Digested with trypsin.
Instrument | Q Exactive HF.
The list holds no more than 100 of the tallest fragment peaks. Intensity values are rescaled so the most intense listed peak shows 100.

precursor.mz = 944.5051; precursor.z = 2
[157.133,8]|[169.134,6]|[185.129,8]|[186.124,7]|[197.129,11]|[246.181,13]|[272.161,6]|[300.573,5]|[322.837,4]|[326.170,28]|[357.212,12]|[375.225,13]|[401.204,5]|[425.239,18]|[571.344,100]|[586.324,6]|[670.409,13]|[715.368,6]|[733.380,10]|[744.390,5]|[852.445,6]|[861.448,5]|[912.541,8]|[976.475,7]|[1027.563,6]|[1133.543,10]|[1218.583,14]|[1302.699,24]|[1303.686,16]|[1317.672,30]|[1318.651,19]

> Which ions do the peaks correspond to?
246.18 → y2
375.23 → y3
571.34 → y5
670.41 → y6
912.54 → y8
1027.56 → y9
1302.70 → y11
852.45 → y15^2
185.13 → b2
272.16 → b3
401.20 → b4
586.32 → b6
733.38 → b7
861.45 → b8
976.48 → b9
1317.67 → b12
357.21 → y3-H2O
715.37 → b7-H2O
157.13 → a2
169.13 → int(VP-CO)
186.12 → int(GK)
197.13 → int(VP)
326.17 → int(PVE)
425.24 → int(VPVE)

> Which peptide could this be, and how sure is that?
AISEGKFQDEIVPVEVK (high)

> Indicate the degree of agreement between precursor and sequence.
The computed m/z is 944.5067; the error is therefore -1.7 ppm.

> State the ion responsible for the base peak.
m/z 571.344: y5, the last 5 residues (PVEVK), charge 1+.

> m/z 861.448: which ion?
m/z 861.448, ion b8, the first 8 residues (AISEGKFQ), charge 1+.